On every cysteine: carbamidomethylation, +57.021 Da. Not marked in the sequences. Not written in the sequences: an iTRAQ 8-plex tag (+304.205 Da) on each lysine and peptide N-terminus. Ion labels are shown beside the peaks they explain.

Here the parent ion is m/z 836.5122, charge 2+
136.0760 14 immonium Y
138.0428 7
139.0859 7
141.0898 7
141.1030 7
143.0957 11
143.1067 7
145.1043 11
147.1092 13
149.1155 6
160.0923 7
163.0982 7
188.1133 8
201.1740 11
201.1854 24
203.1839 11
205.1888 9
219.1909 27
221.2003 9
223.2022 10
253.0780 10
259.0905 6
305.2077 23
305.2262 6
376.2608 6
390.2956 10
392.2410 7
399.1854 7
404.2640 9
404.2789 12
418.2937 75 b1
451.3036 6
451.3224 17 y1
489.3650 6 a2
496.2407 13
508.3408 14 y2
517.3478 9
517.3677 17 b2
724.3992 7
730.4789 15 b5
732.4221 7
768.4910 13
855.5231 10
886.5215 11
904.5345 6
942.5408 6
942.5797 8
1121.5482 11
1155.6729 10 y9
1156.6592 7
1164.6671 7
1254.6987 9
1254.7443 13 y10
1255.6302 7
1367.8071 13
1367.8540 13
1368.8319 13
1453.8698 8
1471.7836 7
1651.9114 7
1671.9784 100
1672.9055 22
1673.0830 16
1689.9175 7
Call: LVVGGTGYLGK (prob. 50%) / LVVGGTGYIGK (prob. 50%)
Neutral mass: 1671.010 Da

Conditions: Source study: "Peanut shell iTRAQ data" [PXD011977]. The specimen is from Arachis hypogaea. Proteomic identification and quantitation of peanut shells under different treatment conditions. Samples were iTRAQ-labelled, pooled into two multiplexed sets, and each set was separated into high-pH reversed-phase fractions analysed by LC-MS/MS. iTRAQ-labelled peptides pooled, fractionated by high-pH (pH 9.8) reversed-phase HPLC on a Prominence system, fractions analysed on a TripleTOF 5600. Digestion enzyme: trypsin. Instrument used: TripleTOF 5600.